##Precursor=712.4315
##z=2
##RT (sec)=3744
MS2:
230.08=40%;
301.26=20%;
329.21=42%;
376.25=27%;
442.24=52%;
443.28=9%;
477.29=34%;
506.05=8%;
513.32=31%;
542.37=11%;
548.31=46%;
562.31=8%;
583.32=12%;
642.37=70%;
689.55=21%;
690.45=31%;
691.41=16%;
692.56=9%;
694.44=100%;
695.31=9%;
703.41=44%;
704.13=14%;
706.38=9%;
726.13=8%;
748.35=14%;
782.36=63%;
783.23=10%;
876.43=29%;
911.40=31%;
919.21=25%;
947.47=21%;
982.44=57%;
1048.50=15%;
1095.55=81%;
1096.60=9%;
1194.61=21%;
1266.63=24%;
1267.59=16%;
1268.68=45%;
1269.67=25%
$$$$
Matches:
1. [TMT6plex]-VIAEAYATK[TMT6plex]: 99%
Modified residues: a TMT 6/10/11-plex tag on the N-terminus and a TMT 6/10/11-plex tag on K9 | Calculated monoisotopic mass: 1422.8488 Da | Precursor mass error: -0.3 ppm | Matched intensity: 61% | Bond coverage: 7 of 8 | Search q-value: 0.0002
Fragment annotation:
* 1095.55 = y(8)+
* 642.37 = b(4)+
* 782.36 = y(5)+
* 982.44 = y(7)+
* 442.24 = b(2)+
* 548.31 = y(3)+
* 703.41 = parent-H2O++
* 329.21 = b(1)+
* 477.29 = y(2)+
* 911.40 = y(6)+
* 513.32 = b(3)+
* 876.43 = b(6)+
* 376.25 = y(1)+
* 947.47 = b(7)+
* 301.26 = a(1)+
* 1048.50 = b(8)+
* 704.13 = parent-NH3++
* 783.23 = y(5)+ M+1
* 443.28 = b(2)+ M+1
* 1096.60 = y(8)+ M+1

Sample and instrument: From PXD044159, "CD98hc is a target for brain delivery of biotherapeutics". Organism(s): Homo sapiens. Brain capillaries lysed in DDM buffer, sonicated, reduced/alkylated, TCA-precipitated, LysC/trypsin digested, TMT 10-plex labelled, pooled, high-pH reversed-phase fractionated into 8 fractions; LC-MS2/MS3 on Orbitrap Fusion. Proteins were cut into peptides with trypsin. Spectra were acquired by CID fragmentation; the instrument was Orbitrap Fusion. Fragment m/z values are accurate only to about 0.5.